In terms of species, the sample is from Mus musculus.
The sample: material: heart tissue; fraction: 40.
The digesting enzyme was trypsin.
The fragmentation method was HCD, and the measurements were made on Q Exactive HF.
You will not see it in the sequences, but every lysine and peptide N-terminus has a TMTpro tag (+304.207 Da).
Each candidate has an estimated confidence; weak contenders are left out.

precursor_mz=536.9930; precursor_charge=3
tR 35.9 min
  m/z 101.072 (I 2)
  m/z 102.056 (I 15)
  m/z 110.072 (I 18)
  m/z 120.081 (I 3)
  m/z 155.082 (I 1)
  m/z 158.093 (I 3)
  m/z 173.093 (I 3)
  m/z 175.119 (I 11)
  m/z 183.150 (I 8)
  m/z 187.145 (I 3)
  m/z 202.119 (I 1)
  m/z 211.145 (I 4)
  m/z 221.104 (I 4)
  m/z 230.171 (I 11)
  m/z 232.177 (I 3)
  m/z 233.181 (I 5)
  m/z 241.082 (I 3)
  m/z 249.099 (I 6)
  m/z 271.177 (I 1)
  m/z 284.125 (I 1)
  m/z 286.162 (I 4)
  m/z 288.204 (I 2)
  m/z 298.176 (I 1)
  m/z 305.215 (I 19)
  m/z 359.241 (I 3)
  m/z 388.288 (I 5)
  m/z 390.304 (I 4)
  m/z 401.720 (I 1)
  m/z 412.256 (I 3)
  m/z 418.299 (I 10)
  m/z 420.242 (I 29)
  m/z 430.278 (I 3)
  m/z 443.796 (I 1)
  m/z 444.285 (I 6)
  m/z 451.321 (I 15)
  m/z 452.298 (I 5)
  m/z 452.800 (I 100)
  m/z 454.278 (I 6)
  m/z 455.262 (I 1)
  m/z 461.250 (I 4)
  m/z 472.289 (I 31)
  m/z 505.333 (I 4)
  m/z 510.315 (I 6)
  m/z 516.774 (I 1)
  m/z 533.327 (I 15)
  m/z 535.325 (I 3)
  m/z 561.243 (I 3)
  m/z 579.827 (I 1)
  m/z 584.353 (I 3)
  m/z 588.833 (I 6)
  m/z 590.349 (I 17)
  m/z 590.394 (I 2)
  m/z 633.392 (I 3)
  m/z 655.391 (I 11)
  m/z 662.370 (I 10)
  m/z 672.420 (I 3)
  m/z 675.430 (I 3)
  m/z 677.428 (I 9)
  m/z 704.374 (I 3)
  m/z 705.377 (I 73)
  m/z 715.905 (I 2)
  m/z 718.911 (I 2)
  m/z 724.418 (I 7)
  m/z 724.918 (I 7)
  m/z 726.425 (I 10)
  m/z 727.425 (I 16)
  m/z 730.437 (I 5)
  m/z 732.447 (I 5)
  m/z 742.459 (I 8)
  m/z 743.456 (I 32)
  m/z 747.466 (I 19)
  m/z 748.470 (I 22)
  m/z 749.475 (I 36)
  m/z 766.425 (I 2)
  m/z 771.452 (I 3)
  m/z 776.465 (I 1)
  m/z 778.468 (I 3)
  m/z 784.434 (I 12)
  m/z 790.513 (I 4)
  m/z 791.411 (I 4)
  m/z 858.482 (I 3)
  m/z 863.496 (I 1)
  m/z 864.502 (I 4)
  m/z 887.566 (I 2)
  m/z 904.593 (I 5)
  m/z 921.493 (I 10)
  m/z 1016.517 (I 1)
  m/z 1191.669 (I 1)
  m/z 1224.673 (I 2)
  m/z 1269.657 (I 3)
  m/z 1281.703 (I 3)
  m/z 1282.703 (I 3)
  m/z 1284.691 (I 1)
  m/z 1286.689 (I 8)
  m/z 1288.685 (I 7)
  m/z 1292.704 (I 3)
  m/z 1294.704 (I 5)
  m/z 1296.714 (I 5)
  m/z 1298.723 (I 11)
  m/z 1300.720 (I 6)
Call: LGDDPLSRK
Probability correct: 90%
Runners-up: none
Calculated mass: 1607.9492 Da; Precursor mass error: +4.9 ppm; Cleavages seen: 4 of 8; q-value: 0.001; Measured neutral mass: 1607.957 Da; Order not shown by the fragments: G2-D3, P5-R8
Labelled peaks: 451.32 [y1] | 904.59 [y5] | 452.80 [y5²⁺] | 510.32 [y6²⁺] | 1191.67 [y8] | 418.30 [b1] | 590.35 [b3] | 705.38 [b4] | 579.83 [b8²⁺] | 590.39 [y2-NH3] | 677.43 [y3-NH3] | 790.51 [y4-NH3] | 887.57 [y5-NH3] | 443.80 [y5-H2O²⁺] | 444.29 [y5-NH3²⁺] | 390.30 [a1] | 298.18 [internal PLS] | 454.28 [internal PLSR] | 305.22 [intact tag]